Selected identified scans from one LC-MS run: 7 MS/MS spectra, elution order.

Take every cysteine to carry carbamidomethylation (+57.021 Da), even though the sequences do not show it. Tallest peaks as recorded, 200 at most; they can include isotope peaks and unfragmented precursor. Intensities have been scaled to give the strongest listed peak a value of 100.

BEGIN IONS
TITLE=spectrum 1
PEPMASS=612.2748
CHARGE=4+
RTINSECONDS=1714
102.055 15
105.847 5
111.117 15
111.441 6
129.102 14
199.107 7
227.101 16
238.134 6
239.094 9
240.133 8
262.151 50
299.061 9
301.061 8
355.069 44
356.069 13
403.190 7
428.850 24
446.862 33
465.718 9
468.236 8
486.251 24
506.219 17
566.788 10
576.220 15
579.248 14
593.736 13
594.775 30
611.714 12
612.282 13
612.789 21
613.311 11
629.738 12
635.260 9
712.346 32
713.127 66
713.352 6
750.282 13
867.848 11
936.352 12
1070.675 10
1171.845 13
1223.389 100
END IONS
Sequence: KEVEPEPTEEKDVDADEEDSR 90%
Explained peaks:
immonium E	102.055
b2-H2O	240.133
y2	262.151
b4-H2O	468.236
b4	486.251
y4	506.219
y5	635.260
b6	712.346
b6 iso1	713.352
y6	750.282
y8	936.352

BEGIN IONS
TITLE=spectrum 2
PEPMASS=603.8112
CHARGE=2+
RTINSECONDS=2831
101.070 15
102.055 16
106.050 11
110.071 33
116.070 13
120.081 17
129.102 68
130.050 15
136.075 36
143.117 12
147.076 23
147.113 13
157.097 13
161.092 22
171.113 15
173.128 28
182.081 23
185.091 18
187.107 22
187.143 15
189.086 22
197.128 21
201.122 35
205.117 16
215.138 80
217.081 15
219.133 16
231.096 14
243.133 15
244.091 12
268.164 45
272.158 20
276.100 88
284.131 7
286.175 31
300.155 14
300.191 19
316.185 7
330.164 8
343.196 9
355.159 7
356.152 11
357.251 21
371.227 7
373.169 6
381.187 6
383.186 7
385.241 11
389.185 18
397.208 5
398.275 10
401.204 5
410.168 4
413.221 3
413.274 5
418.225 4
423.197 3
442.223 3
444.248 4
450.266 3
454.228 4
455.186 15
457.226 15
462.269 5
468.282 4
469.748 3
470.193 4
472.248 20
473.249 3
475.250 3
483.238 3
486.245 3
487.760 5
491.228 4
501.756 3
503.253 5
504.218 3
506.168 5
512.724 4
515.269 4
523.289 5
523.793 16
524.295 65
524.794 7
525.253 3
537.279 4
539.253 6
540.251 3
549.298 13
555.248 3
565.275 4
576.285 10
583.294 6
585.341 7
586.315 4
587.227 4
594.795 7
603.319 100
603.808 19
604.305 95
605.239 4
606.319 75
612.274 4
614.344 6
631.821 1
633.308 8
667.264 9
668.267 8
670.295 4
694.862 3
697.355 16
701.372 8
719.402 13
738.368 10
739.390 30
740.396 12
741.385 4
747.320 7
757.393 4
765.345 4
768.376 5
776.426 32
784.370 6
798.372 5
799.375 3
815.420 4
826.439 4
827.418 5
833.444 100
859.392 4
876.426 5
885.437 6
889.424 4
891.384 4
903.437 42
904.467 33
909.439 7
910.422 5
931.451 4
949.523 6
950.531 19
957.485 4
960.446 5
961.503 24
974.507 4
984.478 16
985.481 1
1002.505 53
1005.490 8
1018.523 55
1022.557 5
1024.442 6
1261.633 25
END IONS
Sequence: TSGGAGGLGSLRSS 90%
Explained peaks:
y1	106.050
a2	161.092
b2	189.086
b5-H2O	356.152
internal LGSL	371.227
y4	462.269
b7-H2O	470.193
y11-H2O 2+	472.248
y5	549.298
precursor-H2O 2+	594.795
precursor 2+	603.808
y6	606.319
y7	719.402
y8	776.426
y9	833.444
y11	961.503
y12	1018.523

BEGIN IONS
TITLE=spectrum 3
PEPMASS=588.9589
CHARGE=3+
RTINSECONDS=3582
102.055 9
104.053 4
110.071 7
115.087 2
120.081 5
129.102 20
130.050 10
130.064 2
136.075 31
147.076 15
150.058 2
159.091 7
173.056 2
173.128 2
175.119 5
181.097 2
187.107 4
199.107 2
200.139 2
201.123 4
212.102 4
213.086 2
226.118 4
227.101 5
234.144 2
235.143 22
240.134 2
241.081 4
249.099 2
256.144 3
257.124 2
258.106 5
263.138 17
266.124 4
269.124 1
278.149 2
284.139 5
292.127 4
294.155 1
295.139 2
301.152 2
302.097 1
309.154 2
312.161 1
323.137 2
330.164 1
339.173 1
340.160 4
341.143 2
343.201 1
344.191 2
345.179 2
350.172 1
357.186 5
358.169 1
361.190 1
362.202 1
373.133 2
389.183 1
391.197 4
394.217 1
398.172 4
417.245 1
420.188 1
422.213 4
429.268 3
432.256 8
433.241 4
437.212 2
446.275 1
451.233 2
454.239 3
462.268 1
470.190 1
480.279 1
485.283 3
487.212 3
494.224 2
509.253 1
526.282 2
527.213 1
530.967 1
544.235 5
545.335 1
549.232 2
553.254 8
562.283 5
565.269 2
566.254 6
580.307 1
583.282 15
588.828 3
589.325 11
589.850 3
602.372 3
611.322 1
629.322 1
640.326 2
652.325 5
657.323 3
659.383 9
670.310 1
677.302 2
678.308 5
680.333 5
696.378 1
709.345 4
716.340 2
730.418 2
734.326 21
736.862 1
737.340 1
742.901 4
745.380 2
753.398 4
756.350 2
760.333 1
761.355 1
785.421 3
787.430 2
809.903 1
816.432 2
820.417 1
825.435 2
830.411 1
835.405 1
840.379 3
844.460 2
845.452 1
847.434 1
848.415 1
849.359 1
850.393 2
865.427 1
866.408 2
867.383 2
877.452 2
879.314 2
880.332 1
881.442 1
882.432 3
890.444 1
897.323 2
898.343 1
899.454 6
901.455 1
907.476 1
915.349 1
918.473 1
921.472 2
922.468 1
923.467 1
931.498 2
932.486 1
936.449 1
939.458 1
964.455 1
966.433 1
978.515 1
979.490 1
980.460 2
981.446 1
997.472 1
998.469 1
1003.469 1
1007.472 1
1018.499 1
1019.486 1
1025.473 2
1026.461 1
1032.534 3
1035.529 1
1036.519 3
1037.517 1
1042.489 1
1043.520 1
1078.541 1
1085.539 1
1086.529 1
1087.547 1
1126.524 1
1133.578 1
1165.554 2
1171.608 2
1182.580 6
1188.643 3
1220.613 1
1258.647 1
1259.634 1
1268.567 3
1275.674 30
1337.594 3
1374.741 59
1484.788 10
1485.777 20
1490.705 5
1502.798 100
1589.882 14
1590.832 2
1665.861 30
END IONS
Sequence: KNNPEPWNKLGPNEQ 99%
Explained peaks:
immonium E	102.055
y1-NH3	130.050
y1	147.076
immonium W	159.091
b2-NH3	226.118
y2-H2O	258.106
b3-H2O	339.173
b3-NH3	340.160
b3	357.186
y3-NH3	373.133
b4-NH3	437.212
b4	454.239
y4-NH3	470.190
y4	487.212
y5-NH3	527.213
y5	544.235
b5-H2O	565.269
b5-NH3	566.254
b5	583.282
b10 2+	611.322
y6	657.323
b6	680.333
b13-NH3 2+	736.862
b13 2+	745.380
y7	785.421
b14 2+	809.903
b7	866.408
y8-H2O	881.442
y8-NH3	882.432
y8	899.454
b8	980.460
y9	1085.539
y10-NH3	1165.554
y10	1182.580
Looks chimeric with: VYQVSRTSGGAGGLGSLR/3 at m/z 588.98, with y1 175.119, b2 263.138, b3 391.197, y4 432.256, y5 545.335, y7 659.383, y8 730.418, y10 844.460, b8 921.472, y12 1032.534, y13 1188.643, y14 1275.674, y15 1374.741, y16 1502.798, y17 1665.861

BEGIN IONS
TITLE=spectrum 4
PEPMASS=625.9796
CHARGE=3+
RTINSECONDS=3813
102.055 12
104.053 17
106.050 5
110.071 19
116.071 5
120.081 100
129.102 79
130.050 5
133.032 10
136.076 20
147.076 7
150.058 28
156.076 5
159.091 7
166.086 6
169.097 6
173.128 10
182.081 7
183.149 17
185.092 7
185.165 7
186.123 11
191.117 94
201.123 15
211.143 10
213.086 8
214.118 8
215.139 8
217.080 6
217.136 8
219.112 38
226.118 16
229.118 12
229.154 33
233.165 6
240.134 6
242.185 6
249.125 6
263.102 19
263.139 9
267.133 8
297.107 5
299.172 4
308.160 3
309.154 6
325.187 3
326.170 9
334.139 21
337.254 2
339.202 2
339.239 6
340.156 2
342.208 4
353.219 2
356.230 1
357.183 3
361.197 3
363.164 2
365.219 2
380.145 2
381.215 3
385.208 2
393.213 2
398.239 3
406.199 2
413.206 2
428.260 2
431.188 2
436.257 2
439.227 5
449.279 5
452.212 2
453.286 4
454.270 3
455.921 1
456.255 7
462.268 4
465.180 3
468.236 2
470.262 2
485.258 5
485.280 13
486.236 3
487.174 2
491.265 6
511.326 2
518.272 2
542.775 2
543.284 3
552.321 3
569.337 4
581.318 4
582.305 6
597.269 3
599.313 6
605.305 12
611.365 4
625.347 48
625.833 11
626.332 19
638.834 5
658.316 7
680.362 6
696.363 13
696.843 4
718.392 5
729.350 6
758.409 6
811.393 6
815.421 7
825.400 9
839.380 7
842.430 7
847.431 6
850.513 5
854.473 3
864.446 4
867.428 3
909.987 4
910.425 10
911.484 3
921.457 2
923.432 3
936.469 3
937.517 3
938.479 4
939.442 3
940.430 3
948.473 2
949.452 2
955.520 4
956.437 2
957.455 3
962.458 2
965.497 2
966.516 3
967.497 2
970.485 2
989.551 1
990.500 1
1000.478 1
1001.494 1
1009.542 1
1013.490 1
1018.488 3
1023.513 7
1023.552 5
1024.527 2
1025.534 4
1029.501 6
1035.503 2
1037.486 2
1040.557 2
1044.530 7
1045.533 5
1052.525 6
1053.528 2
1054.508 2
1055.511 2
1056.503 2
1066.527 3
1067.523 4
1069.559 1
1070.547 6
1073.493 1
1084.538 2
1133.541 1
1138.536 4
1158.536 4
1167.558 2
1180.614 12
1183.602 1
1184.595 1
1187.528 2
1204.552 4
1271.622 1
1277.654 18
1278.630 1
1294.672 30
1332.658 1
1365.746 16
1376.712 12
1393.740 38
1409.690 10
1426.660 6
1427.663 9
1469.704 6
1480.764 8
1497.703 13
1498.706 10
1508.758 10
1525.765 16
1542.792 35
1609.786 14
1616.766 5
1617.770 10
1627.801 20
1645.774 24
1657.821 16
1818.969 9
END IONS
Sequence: AFDPLKNQDEINKNVM 99%
Explained peaks:
immonium E	102.055
immonium M	104.053
immonium F	120.081
y1	150.058
a2	191.117
b2	219.112
y2	249.125
internal DPL	326.170
b3	334.139
internal PLK	339.239
internal LKN	356.230
y3	363.164
b4	431.188
internal NKNV	456.255
internal NQDE	487.174
y4	491.265
y5	605.305
y11-NH3 2+	658.316
internal PLKNQD	696.363
y6	718.392
y7	847.431
y8	962.458
b9	1029.501
y9-NH3	1073.493
b10	1158.536
y10-NH3	1187.528
y10	1204.552
b11	1271.622
y11	1332.658
y13-NH3	1525.765
y13	1542.792
b14-H2O	1609.786
b14	1627.801
y14	1657.821

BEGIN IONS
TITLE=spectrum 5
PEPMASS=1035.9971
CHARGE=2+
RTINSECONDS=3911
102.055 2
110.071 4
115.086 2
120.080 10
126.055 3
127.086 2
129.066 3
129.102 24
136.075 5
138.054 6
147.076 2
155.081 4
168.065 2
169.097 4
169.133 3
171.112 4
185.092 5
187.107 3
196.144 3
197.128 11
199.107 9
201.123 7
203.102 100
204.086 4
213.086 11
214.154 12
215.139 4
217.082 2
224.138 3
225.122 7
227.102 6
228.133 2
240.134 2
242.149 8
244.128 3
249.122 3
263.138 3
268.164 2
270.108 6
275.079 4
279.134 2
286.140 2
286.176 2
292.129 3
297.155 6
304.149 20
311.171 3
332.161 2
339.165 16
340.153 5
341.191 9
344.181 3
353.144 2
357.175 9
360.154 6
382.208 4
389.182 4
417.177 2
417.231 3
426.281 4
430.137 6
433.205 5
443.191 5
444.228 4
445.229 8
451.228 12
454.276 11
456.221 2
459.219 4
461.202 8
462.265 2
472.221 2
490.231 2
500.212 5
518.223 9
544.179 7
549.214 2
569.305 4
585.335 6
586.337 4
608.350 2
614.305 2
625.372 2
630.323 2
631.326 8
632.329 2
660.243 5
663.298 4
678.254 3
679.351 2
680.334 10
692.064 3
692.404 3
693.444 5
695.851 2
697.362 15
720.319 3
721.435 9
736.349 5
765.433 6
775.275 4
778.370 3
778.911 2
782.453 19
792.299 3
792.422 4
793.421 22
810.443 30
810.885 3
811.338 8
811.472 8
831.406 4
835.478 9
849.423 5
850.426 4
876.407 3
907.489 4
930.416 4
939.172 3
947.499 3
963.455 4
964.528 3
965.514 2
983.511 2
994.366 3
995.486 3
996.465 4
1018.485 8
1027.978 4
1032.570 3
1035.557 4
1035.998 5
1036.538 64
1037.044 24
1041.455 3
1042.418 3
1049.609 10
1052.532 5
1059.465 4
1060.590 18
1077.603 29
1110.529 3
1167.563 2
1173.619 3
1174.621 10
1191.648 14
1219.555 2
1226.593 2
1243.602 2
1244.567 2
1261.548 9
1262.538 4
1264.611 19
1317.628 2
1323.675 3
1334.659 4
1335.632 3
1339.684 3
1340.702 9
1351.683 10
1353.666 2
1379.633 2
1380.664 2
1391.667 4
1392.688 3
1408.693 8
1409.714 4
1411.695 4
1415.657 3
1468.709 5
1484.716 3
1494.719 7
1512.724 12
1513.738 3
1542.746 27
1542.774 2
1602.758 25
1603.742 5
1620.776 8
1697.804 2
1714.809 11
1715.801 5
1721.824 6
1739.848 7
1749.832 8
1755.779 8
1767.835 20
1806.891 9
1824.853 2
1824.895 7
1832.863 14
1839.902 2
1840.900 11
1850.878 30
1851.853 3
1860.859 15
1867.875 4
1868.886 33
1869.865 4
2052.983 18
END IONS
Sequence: QLDPSRLPGINCGPDFTPS 99%
Explained peaks:
immonium F	120.080
internal PG-CO	127.086
internal PG	155.081
internal GI	171.112
y2-H2O	185.092
internal TP	199.107
y2	203.102
internal DP	213.086
a2	214.154
b2-H2O	224.138
b2-NH3	225.122
internal IN	228.133
b2	242.149
internal FT	249.122
internal LPG	268.164
internal GPD	270.108
internal NC	275.079
y3-H2O	286.140
y3	304.149
b3-H2O	339.165
b3-NH3	340.153
internal PSR	341.191
b3	357.175
internal PDF	360.154
internal PGIN	382.208
internal GPDF	417.177
internal CGPD	430.137
y4-H2O	433.205
internal PSRL	454.276
internal DPSR	456.221
internal PDFT	461.202
internal PSRLPG	608.350
y6	663.298
b6-H2O	679.351
b6-NH3	680.334
b13-H2O 2+	695.851
b6	697.362
y7	720.319
a7	782.453
b7-NH3	793.421
b7	810.443
b15 2+	810.885
b8	907.489
b9-NH3	947.499
y18-NH3 2+	963.455
b9	964.528
precursor 2+	1035.998
a10	1049.609
b10	1077.603
b11-NH3	1174.621
b11	1191.648
y12	1261.548
a12	1323.675
b12-NH3	1334.659
b12	1351.683
b13-NH3	1391.667
b13	1408.693
y14-H2O	1512.724
y14-H2O iso1	1513.738
b15-H2O	1602.758
b15-NH3	1603.742
b15	1620.776
y16-NH3	1697.804
y16	1714.809
y16 iso1	1715.801
a16	1739.848
b16-H2O	1749.832
b16	1767.835
a17	1840.900
b17-H2O	1850.878
b17-NH3	1851.853
b17	1868.886

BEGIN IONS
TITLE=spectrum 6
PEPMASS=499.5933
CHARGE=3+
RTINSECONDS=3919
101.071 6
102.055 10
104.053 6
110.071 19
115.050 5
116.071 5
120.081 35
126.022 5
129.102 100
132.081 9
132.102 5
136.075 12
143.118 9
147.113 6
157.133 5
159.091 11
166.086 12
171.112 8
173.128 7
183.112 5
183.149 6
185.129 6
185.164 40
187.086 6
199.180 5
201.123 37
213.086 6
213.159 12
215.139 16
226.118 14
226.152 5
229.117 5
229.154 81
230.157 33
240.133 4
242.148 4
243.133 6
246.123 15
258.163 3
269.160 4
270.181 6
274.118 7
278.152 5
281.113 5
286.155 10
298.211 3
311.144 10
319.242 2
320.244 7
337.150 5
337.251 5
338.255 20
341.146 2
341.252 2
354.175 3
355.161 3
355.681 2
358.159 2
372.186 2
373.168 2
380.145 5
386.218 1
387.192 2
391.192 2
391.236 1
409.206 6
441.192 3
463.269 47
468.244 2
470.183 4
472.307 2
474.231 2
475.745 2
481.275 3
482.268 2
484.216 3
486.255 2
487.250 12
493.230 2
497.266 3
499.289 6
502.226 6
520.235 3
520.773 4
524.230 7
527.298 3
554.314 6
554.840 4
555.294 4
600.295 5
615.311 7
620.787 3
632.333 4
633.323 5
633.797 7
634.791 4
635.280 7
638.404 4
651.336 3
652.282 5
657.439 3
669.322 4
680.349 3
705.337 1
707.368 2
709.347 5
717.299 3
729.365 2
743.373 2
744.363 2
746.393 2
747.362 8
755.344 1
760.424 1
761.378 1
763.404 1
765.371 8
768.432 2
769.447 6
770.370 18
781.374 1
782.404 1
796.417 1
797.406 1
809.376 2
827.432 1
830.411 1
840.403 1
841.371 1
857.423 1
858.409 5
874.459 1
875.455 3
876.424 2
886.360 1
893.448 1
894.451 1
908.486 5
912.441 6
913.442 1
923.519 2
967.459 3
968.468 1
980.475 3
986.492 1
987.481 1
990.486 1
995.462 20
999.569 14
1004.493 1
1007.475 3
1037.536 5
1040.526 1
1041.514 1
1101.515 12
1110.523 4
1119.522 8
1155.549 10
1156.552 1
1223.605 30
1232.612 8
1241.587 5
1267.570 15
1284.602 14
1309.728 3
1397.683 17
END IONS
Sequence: VLEDKFLQDKDF 99%
Explained peaks:
immonium Q	101.071
immonium E	102.055
immonium F	120.081
y1	166.086
a2	185.164
b2	213.159
y2	281.113
internal EDK-H2O	355.161
internal LED	358.159
internal QDK	372.186
internal EDK	373.168
y3-H2O	391.192
y3	409.206
internal LEDK	486.255
internal EDKF	520.235
y8 2+	520.773
y4	524.230
y10-H2O 2+	633.797
y5	652.282
y6-H2O	747.362
y6	765.371
y7	912.441
y7 iso1	913.442
y8	1040.526
y9	1155.549
y9 iso1	1156.552
y10-NH3	1267.570
y10	1284.602
y11	1397.683

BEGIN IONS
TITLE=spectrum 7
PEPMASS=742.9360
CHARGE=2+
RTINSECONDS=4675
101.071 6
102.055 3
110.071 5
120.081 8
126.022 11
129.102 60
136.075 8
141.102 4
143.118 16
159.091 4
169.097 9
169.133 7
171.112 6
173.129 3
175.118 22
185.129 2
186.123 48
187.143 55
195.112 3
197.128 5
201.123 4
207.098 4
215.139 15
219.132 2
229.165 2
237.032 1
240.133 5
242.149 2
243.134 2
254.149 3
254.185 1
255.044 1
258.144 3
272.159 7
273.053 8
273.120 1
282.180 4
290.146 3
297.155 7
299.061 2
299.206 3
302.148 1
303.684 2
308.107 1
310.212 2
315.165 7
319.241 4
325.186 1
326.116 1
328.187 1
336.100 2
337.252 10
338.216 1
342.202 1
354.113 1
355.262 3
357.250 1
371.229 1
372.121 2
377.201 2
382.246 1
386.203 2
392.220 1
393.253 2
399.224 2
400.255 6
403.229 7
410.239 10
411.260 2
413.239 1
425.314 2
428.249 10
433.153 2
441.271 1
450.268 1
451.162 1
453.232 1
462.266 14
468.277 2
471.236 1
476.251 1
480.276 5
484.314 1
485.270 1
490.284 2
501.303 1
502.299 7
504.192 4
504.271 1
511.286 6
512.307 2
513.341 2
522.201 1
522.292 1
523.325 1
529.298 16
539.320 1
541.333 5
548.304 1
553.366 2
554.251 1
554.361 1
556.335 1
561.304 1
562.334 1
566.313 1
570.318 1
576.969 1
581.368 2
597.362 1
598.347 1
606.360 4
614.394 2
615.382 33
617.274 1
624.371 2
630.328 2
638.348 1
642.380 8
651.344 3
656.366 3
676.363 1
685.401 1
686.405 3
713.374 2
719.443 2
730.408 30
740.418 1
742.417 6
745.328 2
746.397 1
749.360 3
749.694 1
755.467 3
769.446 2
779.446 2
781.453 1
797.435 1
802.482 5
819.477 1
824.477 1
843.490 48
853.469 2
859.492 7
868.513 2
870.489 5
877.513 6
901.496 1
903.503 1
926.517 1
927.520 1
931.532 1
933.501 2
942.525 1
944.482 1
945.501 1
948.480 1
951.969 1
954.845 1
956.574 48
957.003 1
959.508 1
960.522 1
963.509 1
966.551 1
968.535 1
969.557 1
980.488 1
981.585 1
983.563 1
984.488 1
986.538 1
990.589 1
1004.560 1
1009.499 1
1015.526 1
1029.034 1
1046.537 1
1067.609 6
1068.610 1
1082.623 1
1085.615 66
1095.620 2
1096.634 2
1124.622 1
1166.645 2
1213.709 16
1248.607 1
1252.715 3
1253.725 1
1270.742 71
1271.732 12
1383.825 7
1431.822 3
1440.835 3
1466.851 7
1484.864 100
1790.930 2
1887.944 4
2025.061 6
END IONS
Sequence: TIGKEIIDLVLDR 99%
Explained peaks:
immonium E	102.055
internal IG-CO	143.118
internal IG	171.112
y1	175.118
internal GK	186.123
a2	187.143
b2-H2O	197.128
b2	215.139
internal KE-H2O	240.133
internal EI	243.134
b3-H2O	254.149
internal KE	258.144
b3	272.159
y2-NH3	273.120
y2	290.146
internal GKE-H2O	297.155
internal IGK	299.206
internal GKE	315.165
internal DLV	328.187
internal IID	342.202
internal KEI	371.229
b4-H2O	382.246
y3-NH3	386.203
b4	400.255
y3	403.229
y7-H2O 2+	413.239
internal IGKE	428.249
internal IDLV	441.271
internal KEII	484.314
y4-NH3	485.270
a5	501.303
y4	502.299
b5-H2O	511.286
b5	529.298
y5	615.382
b6-H2O	624.371
b6	642.380
y6-NH3	713.374
y6	730.408
b7	755.467
y7	843.490
b8-NH3	853.469
b8	870.489
y8	956.574
b9-NH3	966.551
y9-H2O	1067.609
y9-H2O iso1	1068.610
y9	1085.615
y10	1213.709
y11-H2O	1252.715
y11-H2O iso1	1253.725
y11	1270.742
y12	1383.825
precursor	1484.864

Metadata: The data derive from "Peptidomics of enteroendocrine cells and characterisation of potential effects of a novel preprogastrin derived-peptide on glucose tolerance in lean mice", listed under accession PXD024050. Origin (species): Mus musculus. Sample preparation did not include digestion with a protease. Instrument of acquisition: Q Exactive.